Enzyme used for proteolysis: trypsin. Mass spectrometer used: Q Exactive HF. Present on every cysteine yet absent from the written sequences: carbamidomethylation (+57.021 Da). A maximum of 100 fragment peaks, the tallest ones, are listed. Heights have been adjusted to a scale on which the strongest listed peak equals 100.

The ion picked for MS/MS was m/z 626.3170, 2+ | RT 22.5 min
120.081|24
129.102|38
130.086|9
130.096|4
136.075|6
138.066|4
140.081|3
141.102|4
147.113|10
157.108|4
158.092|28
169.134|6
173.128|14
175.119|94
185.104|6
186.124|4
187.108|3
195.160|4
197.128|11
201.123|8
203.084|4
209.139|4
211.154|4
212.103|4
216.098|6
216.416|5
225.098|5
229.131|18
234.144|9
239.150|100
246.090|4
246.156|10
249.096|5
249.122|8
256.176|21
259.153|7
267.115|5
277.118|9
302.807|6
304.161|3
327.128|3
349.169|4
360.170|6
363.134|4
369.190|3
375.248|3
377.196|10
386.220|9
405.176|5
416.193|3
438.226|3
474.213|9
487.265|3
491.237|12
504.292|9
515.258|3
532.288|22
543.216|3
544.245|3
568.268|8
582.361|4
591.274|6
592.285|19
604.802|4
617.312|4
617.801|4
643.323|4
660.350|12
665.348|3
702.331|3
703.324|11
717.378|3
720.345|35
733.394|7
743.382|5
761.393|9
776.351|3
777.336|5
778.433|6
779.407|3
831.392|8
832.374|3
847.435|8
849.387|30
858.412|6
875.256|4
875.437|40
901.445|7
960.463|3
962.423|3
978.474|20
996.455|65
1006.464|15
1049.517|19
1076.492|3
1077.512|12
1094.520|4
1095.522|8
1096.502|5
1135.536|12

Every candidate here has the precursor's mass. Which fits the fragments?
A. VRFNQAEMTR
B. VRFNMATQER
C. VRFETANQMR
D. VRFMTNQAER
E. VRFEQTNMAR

E, that is, VRFEQTNMAR. Series b and y, matched ions: 5 for A, 6 for B, 7 for C, 7 for D and 15 for E.

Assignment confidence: confident
Peak labels:
ion	m/z
F immonium	120.081
y1-H2O	157.108
y1-NH3	158.092
y1	175.119
internal-MA	203.084
internal-TN	216.098
y2-NH3	229.131
b2-NH3	239.150
internal-NM	246.090
y2	246.156
internal-FE-CO	249.122
b2	256.176
internal-FE	277.118
y3-NH3	360.170
a3	375.248
y3	377.196
b3-NH3	386.220
internal-FEQ	405.176
y7-H2O++	416.193
b7++	438.226
y4-NH3	474.213
y4	491.237
a4	504.292
b4-NH3	515.258
b4	532.288
y9-NH3++	568.268
y5	592.285
prec-H2O++	617.312
prec-NH3++	617.801
b5-NH3	643.323
b5	660.350
y6-H2O	702.331
y6-NH3	703.324
y6	720.345
a6	733.394
b6-H2O	743.382
b6	761.393
a7	847.435
y7	849.387
b7-NH3	858.412
b7	875.437
y8	996.455
a9	1049.517
b9	1077.512
y9-NH3	1135.536